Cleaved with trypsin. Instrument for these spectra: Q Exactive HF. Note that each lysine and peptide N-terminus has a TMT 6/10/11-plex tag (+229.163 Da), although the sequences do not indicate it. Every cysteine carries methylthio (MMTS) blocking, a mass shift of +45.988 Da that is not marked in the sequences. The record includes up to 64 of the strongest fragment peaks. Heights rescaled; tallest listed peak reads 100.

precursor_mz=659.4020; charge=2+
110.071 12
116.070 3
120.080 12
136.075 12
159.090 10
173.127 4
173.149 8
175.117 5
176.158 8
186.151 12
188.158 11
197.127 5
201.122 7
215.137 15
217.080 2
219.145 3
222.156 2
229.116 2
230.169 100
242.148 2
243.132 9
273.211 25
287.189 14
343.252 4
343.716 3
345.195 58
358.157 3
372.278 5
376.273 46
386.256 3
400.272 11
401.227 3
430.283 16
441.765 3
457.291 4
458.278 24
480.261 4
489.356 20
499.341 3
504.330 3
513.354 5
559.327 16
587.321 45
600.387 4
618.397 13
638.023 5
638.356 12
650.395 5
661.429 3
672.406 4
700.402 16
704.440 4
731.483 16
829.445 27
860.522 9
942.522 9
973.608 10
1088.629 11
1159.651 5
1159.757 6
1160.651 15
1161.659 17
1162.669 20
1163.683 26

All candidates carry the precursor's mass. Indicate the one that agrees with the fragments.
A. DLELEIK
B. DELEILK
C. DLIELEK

Candidate A. How many b and y ions match? 12 for A, 8 for B and 8 for C.

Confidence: 99%
Annotation: 215.137 (int. LE-CO) | 230.169 (cleaved tag) | 243.132 (int. LE) | 345.195 (b1+) | 376.273 (y1+) | 430.283 (a2+) | 458.278 (b2+) | 489.356 (y2+) | 559.327 (a3+) | 587.321 (b3+) | 600.387 (y3-H2O+) | 618.397 (y3+) | 650.395 (parent-H2O++) | 672.406 (a4+) | 700.402 (b4+) | 731.483 (y4+) | 829.445 (b5+) | 860.522 (y5+) | 942.522 (b6+) | 973.608 (y6+)